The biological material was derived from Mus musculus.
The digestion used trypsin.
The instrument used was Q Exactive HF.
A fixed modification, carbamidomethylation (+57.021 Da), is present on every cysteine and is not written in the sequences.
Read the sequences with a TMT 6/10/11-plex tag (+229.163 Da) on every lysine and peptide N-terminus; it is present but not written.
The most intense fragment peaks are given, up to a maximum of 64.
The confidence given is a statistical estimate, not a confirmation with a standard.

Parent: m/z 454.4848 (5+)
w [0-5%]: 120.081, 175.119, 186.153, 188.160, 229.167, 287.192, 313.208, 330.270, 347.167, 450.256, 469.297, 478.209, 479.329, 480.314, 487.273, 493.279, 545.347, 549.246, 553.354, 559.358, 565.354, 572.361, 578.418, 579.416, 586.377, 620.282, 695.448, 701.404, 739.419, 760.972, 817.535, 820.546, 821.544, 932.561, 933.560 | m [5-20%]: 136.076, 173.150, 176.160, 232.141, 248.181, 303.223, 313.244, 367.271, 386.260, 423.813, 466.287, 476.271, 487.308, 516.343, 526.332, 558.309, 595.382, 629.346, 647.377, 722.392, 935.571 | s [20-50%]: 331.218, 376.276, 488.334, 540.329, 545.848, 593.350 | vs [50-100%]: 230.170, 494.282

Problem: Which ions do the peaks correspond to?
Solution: 136.076: imm. Y, 230.170: whole tag, 303.223: a1, 331.218: b1, 367.271: y2^2, 376.276: y1, 423.813: y3^2, 466.287: a2, 469.297: internal-EK-18, 476.271: b2-18, 479.329: y4-18^2, 487.308: internal-EK, 488.334: y4^2, 494.282: b2, 516.343: y7^3, 540.329: b5^2, 545.848: y5^2, 559.358: y8^3, 565.354: a3, 572.361: internal-KVD, 586.377: y6-18^2, 593.350: b3, 595.382: y6^2, 647.377: b7^2, 701.404: internal-EKVD, 722.392: b4

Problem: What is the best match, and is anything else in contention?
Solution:
* TYVEKVDELKK (prob. 0.99)

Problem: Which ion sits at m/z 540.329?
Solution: Peak at m/z 540.329, assigned b5^2: the first 5 residues (TYVEK), charge 2+.

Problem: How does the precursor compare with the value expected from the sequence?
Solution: Compared with the calculated m/z (454.4855), the error amounts to -1.6 ppm.